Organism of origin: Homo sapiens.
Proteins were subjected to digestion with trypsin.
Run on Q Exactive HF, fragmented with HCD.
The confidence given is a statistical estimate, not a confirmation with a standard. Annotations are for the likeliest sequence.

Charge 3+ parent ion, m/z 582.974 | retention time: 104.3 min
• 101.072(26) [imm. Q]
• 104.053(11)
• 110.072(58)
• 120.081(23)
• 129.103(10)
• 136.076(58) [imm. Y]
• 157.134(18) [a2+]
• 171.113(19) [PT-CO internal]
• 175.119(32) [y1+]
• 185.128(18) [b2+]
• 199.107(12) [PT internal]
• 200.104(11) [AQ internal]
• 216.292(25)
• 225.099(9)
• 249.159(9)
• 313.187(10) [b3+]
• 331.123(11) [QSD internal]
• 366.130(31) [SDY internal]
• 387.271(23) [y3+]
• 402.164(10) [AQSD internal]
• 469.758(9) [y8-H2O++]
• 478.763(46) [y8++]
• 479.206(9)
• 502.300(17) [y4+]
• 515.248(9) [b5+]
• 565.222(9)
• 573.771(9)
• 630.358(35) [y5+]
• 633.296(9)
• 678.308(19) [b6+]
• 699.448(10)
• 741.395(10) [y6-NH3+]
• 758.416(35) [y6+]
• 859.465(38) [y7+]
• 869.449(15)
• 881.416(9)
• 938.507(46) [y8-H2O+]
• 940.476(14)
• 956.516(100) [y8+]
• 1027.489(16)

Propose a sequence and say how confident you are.
* IAQSDYIPTQQDVLR 0.99